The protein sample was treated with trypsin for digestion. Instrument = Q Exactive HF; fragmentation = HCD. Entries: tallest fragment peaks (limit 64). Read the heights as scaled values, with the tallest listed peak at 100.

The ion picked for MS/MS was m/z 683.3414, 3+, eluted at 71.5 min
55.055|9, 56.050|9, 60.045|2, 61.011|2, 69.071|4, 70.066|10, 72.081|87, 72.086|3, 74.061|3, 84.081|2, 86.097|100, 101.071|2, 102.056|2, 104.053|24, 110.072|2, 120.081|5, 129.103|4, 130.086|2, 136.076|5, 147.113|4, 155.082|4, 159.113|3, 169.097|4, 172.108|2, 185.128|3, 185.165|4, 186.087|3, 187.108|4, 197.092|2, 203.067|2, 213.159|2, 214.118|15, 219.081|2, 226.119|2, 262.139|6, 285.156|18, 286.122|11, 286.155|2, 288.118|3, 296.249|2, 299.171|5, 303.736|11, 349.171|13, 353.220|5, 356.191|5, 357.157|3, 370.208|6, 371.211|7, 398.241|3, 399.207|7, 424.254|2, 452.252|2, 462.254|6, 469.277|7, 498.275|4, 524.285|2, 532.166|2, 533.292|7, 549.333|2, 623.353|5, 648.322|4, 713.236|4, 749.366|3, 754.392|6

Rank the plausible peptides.
1. VNAIAPGMIVSDMTDALSDK 99%

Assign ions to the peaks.
  147.11 y1
  74.06 y1^2
  262.14 y2
  349.17 y3
  462.25 y4
  533.29 y5
  648.32 y6
  749.37 y7
  214.12 b2
  285.16 b3
  398.24 b4
  469.28 b5
  623.35 b7
  754.39 b8
  129.10 y1-18
  130.09 y1-17
  197.09 b2-17
  452.25 b5-17
  155.08 internal-PG
  159.11 internal-VS-28
  169.10 internal-AP
  185.13 internal-AI
  185.17 internal-IV-28
  186.09 internal-NA
  187.11 internal-VS
  203.07 internal-SD
  213.16 internal-IV
  226.12 internal-APG
  286.12 internal-PGM
  288.12 internal-TDA
  299.17 internal-NAI
  353.22 internal-AIAP
  357.16 internal-APGM
  370.21 internal-NAIA
  399.21 internal-PGMI
  498.28 internal-PGMIV
  60.05 Imm-S
  70.07 Imm-P
  72.08 Imm-V
  84.08 Imm-K-17
  86.10 Imm-L/I
  104.05 Imm-M

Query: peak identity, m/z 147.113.
m/z: 147.113 | Ion: y1 | Description: the last residue (K), charge 1+

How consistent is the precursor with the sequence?
Calculated m/z 683.3395 implies an error of +2.8 ppm.